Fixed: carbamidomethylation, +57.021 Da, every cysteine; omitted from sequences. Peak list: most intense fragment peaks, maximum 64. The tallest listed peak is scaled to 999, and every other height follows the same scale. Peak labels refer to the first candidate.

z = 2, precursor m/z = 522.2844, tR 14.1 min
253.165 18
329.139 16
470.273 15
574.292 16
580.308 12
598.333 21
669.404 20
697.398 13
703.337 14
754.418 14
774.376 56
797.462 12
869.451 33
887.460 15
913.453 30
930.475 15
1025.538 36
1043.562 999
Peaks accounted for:
m/z 574.292: y5
m/z 703.337: y6
m/z 774.376: y7
m/z 930.475: y8
m/z 470.273: b4
m/z 598.333: b5
m/z 697.398: b6
m/z 754.418: b7
m/z 869.451: b8
m/z 913.453: y8-NH3
m/z 253.165: b2-NH3
m/z 669.404: a6
m/z 1043.562: p
Likeliest peptide: LRAEQVGDR
Estimated confidence: 99%
Modifications: none
Calculated monoisotopic mass: 1042.5520 Da
Intensity explained: 93%
Protein match: Isovaleryl-CoA dehydrogenase, mitochondrial (CCNA_02254, A0A0H3C9D3)
Protein positions: 147-155
Species: Caulobacter vibrioides
Order not shown by the fragments: none

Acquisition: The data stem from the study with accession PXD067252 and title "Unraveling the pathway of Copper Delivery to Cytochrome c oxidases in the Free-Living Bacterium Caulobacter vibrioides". The sample was obtained from Caulobacter vibrioides NA1000. Experimental condition: strain: NA1000; material: whole cells. Proteins were subjected to digestion with trypsin. Instrument: timsTOF Pro.